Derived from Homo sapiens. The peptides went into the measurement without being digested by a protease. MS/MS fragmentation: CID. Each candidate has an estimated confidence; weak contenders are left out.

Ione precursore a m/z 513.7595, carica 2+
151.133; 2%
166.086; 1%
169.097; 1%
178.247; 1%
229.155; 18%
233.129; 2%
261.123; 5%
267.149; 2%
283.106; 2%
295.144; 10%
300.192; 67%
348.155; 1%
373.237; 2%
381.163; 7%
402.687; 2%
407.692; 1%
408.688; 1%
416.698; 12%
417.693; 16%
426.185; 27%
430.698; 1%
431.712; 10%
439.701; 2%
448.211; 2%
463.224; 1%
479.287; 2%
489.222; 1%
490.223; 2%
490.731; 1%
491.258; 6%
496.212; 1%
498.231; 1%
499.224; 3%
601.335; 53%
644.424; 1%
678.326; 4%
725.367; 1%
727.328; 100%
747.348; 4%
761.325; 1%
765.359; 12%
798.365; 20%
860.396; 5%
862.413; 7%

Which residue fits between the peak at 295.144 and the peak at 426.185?
The spacing comes out at 131.041. That corresponds to methionine (M), residue mass 131.040.

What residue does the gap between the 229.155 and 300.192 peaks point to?
Difference 71.037, in line with alanine (A) (residue mass 71.037).

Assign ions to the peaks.
727.328 [b6], 300.192 [y3], 601.335 [y6], 426.185 [b3], 798.365 [b7], 229.155 [y2], 295.144 [b2], 267.149 [a2], 169.097 [internal AP]

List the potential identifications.
FFMPGFAPL
Probability correct: 99%

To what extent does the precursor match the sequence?
theoretical_mz=513.7595; error=0.0 ppm.

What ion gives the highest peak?
m/z 727.328: b6, the first 6 residues (FFMPGF), charge 1+.

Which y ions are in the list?
y2, y3 and y6.